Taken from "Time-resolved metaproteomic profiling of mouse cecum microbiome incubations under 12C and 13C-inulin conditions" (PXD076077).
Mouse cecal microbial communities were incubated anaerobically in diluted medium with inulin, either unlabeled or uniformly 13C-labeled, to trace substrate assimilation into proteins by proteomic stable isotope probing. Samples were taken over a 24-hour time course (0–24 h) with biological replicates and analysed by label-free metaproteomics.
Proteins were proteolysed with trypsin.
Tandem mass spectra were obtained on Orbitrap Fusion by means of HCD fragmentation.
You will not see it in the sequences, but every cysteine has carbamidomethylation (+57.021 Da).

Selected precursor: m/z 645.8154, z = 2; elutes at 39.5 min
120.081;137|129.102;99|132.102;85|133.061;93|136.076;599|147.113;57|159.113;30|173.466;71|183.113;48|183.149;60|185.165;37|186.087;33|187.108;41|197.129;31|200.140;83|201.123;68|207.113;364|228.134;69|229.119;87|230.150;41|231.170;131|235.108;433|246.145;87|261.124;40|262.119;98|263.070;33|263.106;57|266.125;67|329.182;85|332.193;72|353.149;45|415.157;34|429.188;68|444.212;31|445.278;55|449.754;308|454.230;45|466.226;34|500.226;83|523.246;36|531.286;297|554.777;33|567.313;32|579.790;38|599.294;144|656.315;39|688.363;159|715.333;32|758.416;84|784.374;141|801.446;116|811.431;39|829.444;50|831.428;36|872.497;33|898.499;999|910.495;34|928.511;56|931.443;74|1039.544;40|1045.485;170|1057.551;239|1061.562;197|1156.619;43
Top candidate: AGHYAVGQFNIN
Confidence in the match: almost certain, 99%
Mass error: +0.7 ppm
Matched intensity: 28%
Order not fixed by the main ion series: A1-H3
Peak annotations: F immonium 120.08, y1 133.06, Y immonium 136.08, y2-H2O 228.13, y2-NH3 229.12, y2 246.15, b3 266.13, b4 429.19, b9(2+) 466.23, b5 500.23, b10(2+) 523.25, b11(2+) 579.79, b6 599.29, b7 656.32, b8 784.37, b9 931.44, b10 1045.49